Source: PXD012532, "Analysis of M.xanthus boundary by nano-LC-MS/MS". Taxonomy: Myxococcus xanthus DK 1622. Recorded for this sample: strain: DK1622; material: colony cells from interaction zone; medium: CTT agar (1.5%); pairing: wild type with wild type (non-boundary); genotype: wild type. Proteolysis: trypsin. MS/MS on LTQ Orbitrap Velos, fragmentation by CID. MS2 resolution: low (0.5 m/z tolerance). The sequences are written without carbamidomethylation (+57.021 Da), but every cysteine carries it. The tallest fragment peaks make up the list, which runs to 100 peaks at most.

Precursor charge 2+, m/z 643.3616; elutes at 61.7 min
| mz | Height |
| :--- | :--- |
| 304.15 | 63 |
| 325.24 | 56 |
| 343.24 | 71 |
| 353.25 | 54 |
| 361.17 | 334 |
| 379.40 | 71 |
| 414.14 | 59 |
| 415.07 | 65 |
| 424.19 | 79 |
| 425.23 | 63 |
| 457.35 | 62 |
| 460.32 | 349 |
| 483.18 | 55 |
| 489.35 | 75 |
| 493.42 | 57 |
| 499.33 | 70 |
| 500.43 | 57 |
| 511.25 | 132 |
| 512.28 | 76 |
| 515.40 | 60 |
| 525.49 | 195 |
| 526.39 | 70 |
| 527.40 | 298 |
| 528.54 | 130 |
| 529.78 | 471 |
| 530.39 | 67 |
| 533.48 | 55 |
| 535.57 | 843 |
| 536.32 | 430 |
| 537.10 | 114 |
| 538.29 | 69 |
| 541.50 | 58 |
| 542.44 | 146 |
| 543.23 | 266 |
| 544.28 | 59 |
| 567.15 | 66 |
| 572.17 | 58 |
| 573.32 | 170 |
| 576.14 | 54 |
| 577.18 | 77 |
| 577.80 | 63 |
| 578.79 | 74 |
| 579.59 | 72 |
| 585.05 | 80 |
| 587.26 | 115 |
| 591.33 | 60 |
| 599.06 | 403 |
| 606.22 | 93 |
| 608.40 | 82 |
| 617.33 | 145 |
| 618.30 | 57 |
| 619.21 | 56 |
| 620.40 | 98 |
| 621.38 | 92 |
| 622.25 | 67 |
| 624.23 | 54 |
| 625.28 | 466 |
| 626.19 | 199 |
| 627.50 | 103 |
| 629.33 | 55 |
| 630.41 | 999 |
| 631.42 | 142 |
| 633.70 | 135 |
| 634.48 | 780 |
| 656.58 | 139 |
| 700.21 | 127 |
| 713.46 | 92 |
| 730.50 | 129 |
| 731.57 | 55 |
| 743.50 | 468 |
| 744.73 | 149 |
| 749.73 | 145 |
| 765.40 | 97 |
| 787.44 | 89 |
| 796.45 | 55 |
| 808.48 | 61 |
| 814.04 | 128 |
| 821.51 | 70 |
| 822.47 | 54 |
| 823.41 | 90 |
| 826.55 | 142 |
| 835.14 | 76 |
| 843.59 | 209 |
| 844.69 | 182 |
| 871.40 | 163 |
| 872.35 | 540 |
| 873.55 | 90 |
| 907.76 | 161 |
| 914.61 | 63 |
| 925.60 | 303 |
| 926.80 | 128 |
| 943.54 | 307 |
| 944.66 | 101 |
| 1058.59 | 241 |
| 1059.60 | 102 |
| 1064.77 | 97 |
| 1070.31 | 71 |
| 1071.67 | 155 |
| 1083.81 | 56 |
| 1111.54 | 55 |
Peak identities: {"304.15": "y2", "361.17": "y3", "460.32": "y4", "573.32": "y5", "630.41": "y6", "743.50": "y7", "872.35": "y8", "943.54": "y9", "1071.67": "y10", "536.32": "y10²⁺", "543.23": "b5", "713.46": "b7", "826.55": "b8", "925.60": "b9", "1111.54": "b11", "325.24": "b3-H2O", "808.48": "b8-H2O", "515.40": "a5", "634.48": "p-H2O²⁺", "544.28": "b5+i", "631.42": "y6+i", "926.80": "b9+i", "944.66": "y9+i"}
Best match: LTQAEIGLVGER
Assignment confidence: secure, 99%
Other candidates: nothing close
Modifications: none
Intensity explained: 40%
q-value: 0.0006
Residues the ladder does not order: L1-T2